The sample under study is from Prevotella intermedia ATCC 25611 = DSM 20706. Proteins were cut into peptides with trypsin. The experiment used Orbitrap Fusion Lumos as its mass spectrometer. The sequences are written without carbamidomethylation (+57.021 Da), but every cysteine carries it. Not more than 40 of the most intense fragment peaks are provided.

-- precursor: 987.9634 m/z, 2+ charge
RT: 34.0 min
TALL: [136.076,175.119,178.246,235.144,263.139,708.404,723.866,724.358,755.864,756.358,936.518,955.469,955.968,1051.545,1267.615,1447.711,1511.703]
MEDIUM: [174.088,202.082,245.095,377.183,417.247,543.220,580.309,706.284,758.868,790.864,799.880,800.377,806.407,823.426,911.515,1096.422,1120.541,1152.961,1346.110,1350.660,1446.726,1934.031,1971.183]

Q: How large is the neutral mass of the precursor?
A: Taking the proton mass 1.00728 off the m/z and then multiplying by 2 gives 1973.912 Da.

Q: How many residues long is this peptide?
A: Length: 16 residues.

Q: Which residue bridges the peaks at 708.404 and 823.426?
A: Subtraction gives 115.022, which matches the residue mass of aspartate (D) (115.027).

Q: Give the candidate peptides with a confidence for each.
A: {"YVNSPM[Oxidation]SQ[Deamidated]DIDKYIER": "95%"}

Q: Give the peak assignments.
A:
- 175.119: y1
- 417.247: y3
- 580.309: y4
- 708.404: y5
- 823.426: y6
- 936.518: y7
- 1051.545: y8
- 1267.615: y10
- 1511.703: y12
- 756.358: y12++
- 799.880: y13++
- 263.139: b2
- 377.183: b3
- 806.407: y6-NH3
- 1350.660: y11-CH4SO
- 1447.711: y12-CH4SO
- 724.358: y12-CH4SO++
- 790.864: y13-H2O++
- 235.144: a2
- 955.968: prec-CH4SO++
- 174.088: int NS-CO
- 202.082: int NS
- 245.095: int PM[Oxidation]
- 136.076: imm(Y)
- 800.377: y13++ isotope